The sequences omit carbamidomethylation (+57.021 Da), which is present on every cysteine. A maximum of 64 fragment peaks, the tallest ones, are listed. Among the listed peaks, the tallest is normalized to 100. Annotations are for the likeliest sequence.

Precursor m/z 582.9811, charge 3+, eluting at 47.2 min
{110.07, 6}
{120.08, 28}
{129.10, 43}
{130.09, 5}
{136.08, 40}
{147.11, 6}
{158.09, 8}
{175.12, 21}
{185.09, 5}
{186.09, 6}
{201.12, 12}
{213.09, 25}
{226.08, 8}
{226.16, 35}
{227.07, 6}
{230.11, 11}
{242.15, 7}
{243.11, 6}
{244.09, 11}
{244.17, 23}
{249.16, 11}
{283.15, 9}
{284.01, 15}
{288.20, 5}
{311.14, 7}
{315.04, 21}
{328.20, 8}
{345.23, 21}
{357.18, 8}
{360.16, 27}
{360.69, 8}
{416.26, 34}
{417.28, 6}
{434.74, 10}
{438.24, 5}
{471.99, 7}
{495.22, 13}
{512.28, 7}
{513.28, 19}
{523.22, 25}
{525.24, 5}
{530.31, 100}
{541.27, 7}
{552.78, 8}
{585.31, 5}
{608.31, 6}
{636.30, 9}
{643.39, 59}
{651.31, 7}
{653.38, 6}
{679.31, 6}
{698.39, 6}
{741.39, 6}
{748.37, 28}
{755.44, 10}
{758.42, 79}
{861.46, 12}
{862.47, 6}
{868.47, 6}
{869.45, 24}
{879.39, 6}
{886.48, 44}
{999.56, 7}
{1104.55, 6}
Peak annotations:
mz,ion
175.12,y1 +R
288.20,y2 +L
345.23,y3 +G
416.26,y4 +A
530.31,y5 +N
643.39,y6 +I
758.42,y7 +D
886.48,y8 +Q
999.56,y9 +I
226.16,b2 +PK
438.24,b4 +PD
585.31,b5 +F
748.37,b6 +Y
861.46,b7 +I
1104.55,b9 +QD
552.78,b9^2+
158.09,y1-17
328.20,y3-17
513.28,y5-17
741.39,y7-17
868.47,y8-18
869.45,y8-17
434.74,y8-18^2+
185.09,int PD-28
186.09,int NA
213.09,int PD
242.15,int IQ
243.11,int NAG
244.09,int QD
283.15,int FY-28
311.14,int FY
357.18,int IQD
360.16,int PDF
523.22,int PDFY
636.30,int PDFYI
120.08,Imm-F
136.08,Imm-Y
Leading candidate: PKPDFYIQDINAGLR - 99%
PTMs: none
Chemical formula: C80H123N21O23
Theoretical neutral mass: 1745.9101 Da
Precursor mass error: +6.5 ppm
Protein's organism: Homo sapiens
Precursor neutral mass: 1745.921 Da
Stretches of unproven order: P1-K2, P3-D4

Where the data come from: organism=Homo sapiens. Enzyme: trypsin. Tandem mass spectra were obtained by HCD.